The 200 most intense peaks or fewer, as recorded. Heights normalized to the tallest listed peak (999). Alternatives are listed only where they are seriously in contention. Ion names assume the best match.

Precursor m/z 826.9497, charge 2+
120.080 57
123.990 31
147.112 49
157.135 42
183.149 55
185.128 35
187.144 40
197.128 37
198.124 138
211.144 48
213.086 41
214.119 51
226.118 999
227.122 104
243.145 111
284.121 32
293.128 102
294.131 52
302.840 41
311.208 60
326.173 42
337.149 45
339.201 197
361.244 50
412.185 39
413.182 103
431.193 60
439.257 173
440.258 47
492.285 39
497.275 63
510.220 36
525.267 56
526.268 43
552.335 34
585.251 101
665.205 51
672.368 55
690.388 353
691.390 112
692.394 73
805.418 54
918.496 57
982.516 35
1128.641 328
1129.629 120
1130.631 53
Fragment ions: 147.112 (y1 +K) | 361.244 (y3 +TI) | 492.285 (y4 +M) | 690.388 (y6 +PT) | 805.418 (y7 +D) | 918.496 (y8 +L) | 1128.641 (y10 +PL) | 284.121 (b3 +GEP) | 412.185 (b4 +Q) | 525.267 (b5 +L) | 672.368 (y6-H2O) | 497.275 (a5) | 326.173 (internal-LDP) | 339.201 (internal-PQL) | 431.193 (internal-PTMT) | 439.257 (internal-PLLD) | 440.258 (internal-PLLD isotope) | 691.390 (y6 isotope) | 692.394 (y6 2nd isotope)
Candidate sequences:
#1 GEPQLPLLDPTMTIK: 0.99
Formula: C74H125N17O23S
Mass error: -0.4 ppm
Explained intensity: 41%
Bond coverage: 9 of 14
From protein: Hydrophobin (NFIA_099820, A1DBV6)
Residues: 28-42
Precursor neutral mass: 1651.885 Da
Order not shown by the fragments: G1-P3, P6-L7, P10-T11, T13-I14

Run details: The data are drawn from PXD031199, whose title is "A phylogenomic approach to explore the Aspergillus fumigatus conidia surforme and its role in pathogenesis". Digest: trypsin. Instrument for these spectra: Q Exactive HF.